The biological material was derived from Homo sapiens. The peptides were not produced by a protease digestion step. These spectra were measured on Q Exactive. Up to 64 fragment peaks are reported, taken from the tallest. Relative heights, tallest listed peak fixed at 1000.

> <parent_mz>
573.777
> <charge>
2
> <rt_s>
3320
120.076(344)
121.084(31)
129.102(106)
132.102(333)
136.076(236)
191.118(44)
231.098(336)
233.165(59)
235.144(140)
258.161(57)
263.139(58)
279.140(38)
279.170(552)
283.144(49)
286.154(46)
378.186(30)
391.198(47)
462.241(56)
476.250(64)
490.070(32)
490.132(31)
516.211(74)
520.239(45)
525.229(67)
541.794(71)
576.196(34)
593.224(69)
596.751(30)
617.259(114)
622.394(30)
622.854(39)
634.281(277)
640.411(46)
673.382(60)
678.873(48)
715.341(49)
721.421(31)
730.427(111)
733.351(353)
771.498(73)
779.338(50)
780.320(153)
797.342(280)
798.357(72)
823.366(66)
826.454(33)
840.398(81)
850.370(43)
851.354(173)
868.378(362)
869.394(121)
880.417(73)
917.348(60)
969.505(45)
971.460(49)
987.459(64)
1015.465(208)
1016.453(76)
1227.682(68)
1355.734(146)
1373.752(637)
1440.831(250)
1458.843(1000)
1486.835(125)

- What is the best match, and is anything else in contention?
  KFDENYAFL, probability 99%

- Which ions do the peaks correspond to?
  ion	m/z
y2	279.170
b7	868.378
y1	132.102
b6	797.342
b5	634.281
immonium Y	136.076
b7-17	851.354
b6-17	780.320
b5-17	617.259
b2-18	258.161
b6-18	779.338
b3	391.198
b4	520.239
b7-18	850.370

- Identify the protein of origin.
  DNA dC->dU-editing enzyme APOBEC-3B (APOBEC3B, Q9UH17), residues 173 to 181.

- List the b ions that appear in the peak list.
  b3, b4, b5, b6 and b7.